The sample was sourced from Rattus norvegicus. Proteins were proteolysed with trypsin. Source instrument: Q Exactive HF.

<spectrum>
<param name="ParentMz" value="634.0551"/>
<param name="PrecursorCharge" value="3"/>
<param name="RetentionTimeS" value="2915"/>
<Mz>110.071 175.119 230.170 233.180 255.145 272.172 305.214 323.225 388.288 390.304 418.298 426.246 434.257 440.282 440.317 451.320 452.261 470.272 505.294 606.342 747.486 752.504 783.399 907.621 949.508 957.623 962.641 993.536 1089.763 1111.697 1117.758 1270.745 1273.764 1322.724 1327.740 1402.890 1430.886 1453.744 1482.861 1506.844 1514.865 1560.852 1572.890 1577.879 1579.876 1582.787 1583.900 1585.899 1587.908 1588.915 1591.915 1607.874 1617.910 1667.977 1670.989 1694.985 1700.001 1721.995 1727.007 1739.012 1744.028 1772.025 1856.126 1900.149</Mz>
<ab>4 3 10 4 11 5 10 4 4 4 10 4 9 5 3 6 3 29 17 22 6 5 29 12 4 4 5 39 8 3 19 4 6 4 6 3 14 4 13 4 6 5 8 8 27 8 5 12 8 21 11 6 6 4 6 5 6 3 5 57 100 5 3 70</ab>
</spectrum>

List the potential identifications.
  (+304.21)-LGK(+304.21)PIPSEPTPR (high)

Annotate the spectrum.
m/z 175.12: y1
m/z 255.15: y2-NH3
m/z 272.17: y2
m/z 305.21: cleaved tag
m/z 390.30: a1
m/z 418.30: b1
m/z 452.26: y4-H2O
m/z 470.27: y4
m/z 783.40: y7
m/z 907.62: b3
m/z 993.54: y9
m/z 1089.76: a5
m/z 1117.76: b5
m/z 1402.89: a8
m/z 1430.89: b8
m/z 1482.86: y11
m/z 1900.15: precursor

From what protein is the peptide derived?
Zinc finger RNA binding protein 2 (Zfr2, A0A8I5Y1D0), residues 257 to 268 (shared; other genes: 1).